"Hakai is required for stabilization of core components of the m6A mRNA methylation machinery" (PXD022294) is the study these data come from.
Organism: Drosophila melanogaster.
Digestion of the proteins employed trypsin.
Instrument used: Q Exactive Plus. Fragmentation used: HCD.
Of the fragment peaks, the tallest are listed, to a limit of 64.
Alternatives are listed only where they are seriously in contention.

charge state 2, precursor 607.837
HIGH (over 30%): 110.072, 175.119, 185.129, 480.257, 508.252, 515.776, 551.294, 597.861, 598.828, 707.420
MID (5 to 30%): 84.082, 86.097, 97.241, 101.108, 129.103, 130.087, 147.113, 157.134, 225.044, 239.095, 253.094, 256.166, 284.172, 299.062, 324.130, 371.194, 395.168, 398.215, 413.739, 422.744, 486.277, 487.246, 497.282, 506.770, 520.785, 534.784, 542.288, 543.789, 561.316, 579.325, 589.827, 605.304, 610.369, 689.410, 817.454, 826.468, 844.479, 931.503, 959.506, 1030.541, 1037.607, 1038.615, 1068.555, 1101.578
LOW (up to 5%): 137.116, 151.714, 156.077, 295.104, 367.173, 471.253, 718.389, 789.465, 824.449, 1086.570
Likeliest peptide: IAADHPLVGGHK (99%)
Modified residues: none
Monoisotopic mass: 1213.6568 Da
Protein: Coronin (coro, A0A0B4KEJ7)
Residues: 70-81
What each peak is: 147.11 y1 | 284.17 y2 | 398.22 y4 | 497.28 y5 | 610.37 y6 | 707.42 y7 | 844.48 y8 | 422.74 y8(2+) | 959.51 y9 | 480.26 y9(2+) | 1030.54 y10 | 515.78 y10(2+) | 1101.58 y11 | 551.29 y11(2+) | 185.13 b2 | 256.17 b3 | 371.19 b4 | 508.25 b5 | 605.30 b6 | 718.39 b7 | 817.45 b8 | 931.50 b10 | 1068.56 b11 | 534.78 b11(2+) | 129.10 y1-H2O | 130.09 y1-NH3 | 471.25 y9-H2O(2+) | 506.77 y10-H2O(2+) | 542.29 y11-H2O(2+) | 157.13 a2 | 789.47 a8 | 598.83 p-H2O(2+) | 253.09 DH internal | 324.13 ADH internal | 395.17 AADH internal | 561.32 PLVGGH internal | 84.08 Imm-K-NH3 | 86.10 Imm-L/I | 101.11 Imm-K | 110.07 Imm-H